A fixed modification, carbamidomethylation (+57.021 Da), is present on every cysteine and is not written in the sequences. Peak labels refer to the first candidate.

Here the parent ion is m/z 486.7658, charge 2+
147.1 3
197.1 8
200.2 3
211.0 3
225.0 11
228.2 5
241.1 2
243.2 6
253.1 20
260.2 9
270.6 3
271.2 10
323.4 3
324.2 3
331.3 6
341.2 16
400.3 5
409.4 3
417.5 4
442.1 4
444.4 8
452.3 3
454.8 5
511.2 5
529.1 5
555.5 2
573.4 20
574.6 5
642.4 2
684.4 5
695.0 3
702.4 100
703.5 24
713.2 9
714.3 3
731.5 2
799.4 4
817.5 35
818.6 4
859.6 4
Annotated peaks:
- 147.1: y1
- 253.1: b2-H2O
- 260.2: y2
- 271.2: b2
- 331.3: y3
- 400.3: b3
- 409.4: y7(2+)
- 444.4: y4
- 511.2: b4-H2O
- 529.1: b4
- 555.5: y5-H2O
- 573.4: y5
- 574.6: y5 13C
- 642.4: b5
- 684.4: y6-H2O
- 702.4: y6
- 703.5: y6 13C
- 713.2: b6
- 714.3: b6 13C
- 799.4: y7-H2O
- 817.5: y7
- 818.6: y7 13C
Top hit: (+42.01)-IDEELALK [leaning]
Precursor neutral mass: 971.517 Da

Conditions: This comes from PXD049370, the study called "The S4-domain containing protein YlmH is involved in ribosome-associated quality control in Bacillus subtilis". Taxonomy: Bacillus subtilis subsp. subtilis str. 168. Conditions of this sample: strain: 168; material: cells; medium: LB; extract: anti-FLAG affinity pull-down, in-gel tryptic digest. Digested with trypsin. The instrument used was Q Exactive Plus. Fragment m/z values are accurate only to about 0.5.